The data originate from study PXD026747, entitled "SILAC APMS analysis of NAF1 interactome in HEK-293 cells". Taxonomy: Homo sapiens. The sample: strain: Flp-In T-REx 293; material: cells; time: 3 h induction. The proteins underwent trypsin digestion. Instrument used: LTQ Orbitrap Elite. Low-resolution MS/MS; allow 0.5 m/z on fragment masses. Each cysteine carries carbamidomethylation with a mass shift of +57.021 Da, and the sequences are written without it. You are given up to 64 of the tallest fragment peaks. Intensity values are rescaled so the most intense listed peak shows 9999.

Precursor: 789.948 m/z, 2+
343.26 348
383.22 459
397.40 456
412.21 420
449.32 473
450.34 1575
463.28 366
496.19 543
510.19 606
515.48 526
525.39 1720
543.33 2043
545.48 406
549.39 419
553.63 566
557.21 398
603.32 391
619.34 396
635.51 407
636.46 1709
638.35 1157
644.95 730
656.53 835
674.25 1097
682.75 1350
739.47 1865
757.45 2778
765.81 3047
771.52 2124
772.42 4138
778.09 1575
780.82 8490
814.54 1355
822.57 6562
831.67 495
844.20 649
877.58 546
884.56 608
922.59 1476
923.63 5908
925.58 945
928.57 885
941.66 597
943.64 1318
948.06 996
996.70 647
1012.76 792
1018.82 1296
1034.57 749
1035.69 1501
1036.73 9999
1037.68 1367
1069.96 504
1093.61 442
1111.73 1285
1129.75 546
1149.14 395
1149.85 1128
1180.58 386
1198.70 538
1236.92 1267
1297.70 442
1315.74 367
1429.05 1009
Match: VDQSILTGESVSVIK(+4.03) (99%)
Modifications: a SILAC label on K15
Calculated monoisotopic mass: 1577.8814 Da
Intensity explained: 63%
Cleavages seen: 10 of 14
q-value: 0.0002
Peak identities:
343.26 348 b3
383.22 459 unknown
397.40 456 unknown
412.21 420 b4-H2O
449.32 473 unknown
450.34 1575 y4
463.28 366 unknown
496.19 543 unknown
510.19 606 unknown
515.48 526 a5
525.39 1720 b5-H2O
543.33 2043 b5
545.48 406 unknown
549.39 419 y5
553.63 566 unknown
557.21 398 unknown
603.32 391 unknown
619.34 396 unknown
635.51 407 unknown
636.46 1709 y6
638.35 1157 b6-H2O
644.95 730 unknown
656.53 835 b6
674.25 1097 unknown
682.75 1350 unknown
739.47 1865 b7-H2O
757.45 2778 b7
765.81 3047 unknown
771.52 2124 unknown
772.42 4138 unknown
778.09 1575 unknown
780.82 8490 precursor-H2O++
814.54 1355 b8
822.57 6562 y8
831.67 495 unknown
844.20 649 unknown
877.58 546 unknown
884.56 608 unknown
922.59 1476 unknown
923.63 5908 y9
925.58 945 b9-H2O
928.57 885 unknown
941.66 597 unknown
943.64 1318 b9
948.06 996 unknown
996.70 647 unknown
1012.76 792 unknown
1018.82 1296 unknown
1034.57 749 unknown
1035.69 1501 unknown
1036.73 9999 y10
1037.68 1367 y10 13C
1069.96 504 unknown
1093.61 442 unknown
1111.73 1285 b11-H2O
1129.75 546 b11
1149.14 395 unknown
1149.85 1128 y11
1180.58 386 unknown
1198.70 538 b12-H2O
1236.92 1267 y12
1297.70 442 b13-H2O
1315.74 367 b13
1429.05 1009 unknown